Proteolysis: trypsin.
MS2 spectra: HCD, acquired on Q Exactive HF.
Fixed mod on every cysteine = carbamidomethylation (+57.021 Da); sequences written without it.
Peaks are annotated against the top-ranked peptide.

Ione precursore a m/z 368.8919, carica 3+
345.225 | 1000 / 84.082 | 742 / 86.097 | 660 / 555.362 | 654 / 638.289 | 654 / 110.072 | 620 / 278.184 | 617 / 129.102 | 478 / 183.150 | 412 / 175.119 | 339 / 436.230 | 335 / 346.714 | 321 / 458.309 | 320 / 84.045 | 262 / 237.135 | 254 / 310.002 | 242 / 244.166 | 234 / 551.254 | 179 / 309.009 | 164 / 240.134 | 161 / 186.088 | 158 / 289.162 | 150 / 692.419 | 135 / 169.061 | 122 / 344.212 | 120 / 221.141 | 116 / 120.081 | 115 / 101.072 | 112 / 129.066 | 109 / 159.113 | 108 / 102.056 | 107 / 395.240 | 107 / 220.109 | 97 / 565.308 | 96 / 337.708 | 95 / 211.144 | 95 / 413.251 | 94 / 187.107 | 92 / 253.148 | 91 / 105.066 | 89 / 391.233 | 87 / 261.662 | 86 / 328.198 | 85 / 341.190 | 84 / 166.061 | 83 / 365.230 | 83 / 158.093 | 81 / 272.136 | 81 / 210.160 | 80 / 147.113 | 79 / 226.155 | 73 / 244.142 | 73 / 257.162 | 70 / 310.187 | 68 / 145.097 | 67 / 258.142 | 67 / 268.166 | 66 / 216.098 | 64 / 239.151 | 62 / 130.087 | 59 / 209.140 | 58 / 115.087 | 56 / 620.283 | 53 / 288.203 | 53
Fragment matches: y(3)+ at 345.23 | immonium K-NH3 at 84.08 | immonium L/I at 86.10 | y(5)+ at 555.36 | immonium H at 110.07 | y(5)++ at 278.18 | int. PI-CO at 183.15 | y(1)+ at 175.12 | y(6)++ at 346.71 | y(4)+ at 458.31 | immonium Q-NH3 at 84.05 | int. VH at 237.14 | b(2)+ at 186.09 | y(6)+ at 692.42 | b(2)-NH3+ at 169.06 | immonium Q at 101.07 | b(4)-H2O+ at 395.24 | int. PI at 211.14 | b(4)+ at 413.25 | y(3)-NH3+ at 328.20 | int. KVH at 365.23 | a(2)+ at 158.09 | int. QK at 257.16 | int. PIG at 268.17 | int. VH-CO at 209.14 | y(2)+ at 288.20
Possible identities: {"GQKVHPIGIR": "firm, 99%"}
Mods: none; Calculated monoisotopic mass: 1103.6564 Da; Share of listed intensity explained: 60%; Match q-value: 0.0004; Precursor neutral mass: 1103.654 Da; Order not shown by the fragments: G1-Q2, K3-V4